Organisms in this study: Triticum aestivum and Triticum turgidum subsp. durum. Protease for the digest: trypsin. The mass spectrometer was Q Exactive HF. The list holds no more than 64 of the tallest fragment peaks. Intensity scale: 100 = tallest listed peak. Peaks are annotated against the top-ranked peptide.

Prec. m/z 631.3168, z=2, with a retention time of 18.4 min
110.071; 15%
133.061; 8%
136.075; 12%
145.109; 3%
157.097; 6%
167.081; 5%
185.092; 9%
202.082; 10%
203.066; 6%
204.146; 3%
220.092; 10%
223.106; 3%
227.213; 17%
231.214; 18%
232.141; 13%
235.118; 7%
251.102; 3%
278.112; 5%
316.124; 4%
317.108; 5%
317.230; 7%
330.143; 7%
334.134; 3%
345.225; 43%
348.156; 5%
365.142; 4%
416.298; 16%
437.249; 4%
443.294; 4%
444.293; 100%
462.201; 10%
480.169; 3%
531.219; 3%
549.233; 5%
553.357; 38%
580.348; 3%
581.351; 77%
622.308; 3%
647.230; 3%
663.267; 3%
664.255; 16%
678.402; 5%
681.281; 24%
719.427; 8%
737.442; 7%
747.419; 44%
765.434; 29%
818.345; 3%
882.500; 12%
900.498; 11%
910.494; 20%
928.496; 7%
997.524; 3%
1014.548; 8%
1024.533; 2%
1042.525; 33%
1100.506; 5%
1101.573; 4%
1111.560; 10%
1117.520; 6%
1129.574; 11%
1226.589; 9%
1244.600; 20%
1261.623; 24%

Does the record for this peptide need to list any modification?
Yes, record an iTRAQ 4-plex tag on the N-terminus.

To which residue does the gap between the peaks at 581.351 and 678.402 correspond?
The gap is 97.051, which matches proline (P), residue mass 97.053.

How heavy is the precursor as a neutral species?
Result 1260.619 Da; calc: (m/z − 1.00728) × 2.

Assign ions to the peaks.
* 133.061 = y1 +N
* 220.092 = y2 +S
* 334.134 = y3 +N
* 681.281 = y6 +PSY
* 818.345 = y7 +H
* 232.141 = b1 +[+144.1021]-S
* 345.225 = b2 +I
* 444.293 = b3 +V
* 581.351 = b4 +H
* 678.402 = b5 +P
* 765.434 = b6 +S
* 928.496 = b7 +Y
* 1129.574 = b9 +NS
* 202.082 = y2-H2O
* 203.066 = y2-NH3
* 316.124 = y3-H2O
* 317.108 = y3-NH3
* 480.169 = y4-NH3
* 663.267 = y6-H2O
* 664.255 = y6-NH3
* 747.419 = b6-H2O
* 910.494 = b7-H2O
* 1024.533 = b8-H2O
* 1111.560 = b9-H2O
* 204.146 = a1
* 317.230 = a2
* 416.298 = a3
* 553.357 = a4
* 737.442 = a6
* 900.498 = a7
* 1101.573 = a9
* 622.308 = p-H2O(2+)
* 1261.623 = p
* 157.097 = int. PS-CO
* 167.081 = int. PS-H2O
* 185.092 = int. PS
* 223.106 = int. SY-CO
* 235.118 = int. HP
* 251.102 = int. SY
* 278.112 = int. YN
* 330.143 = int. PSY-H2O
* 348.156 = int. PSY
* 365.142 = int. SYN
* 462.201 = int. PSYN
* 110.071 = Imm-H
* 136.075 = Imm-Y
* 145.109 = intact tag

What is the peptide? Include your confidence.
{"[+144.1021]-SIVHPSYNSN": 0.99}

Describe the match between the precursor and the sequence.
Error in ppm: -2.4 (calculated m/z 631.3183).

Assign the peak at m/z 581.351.
mz=581.351; ion=b4; description=the first 4 residues (SIVH), charge 1+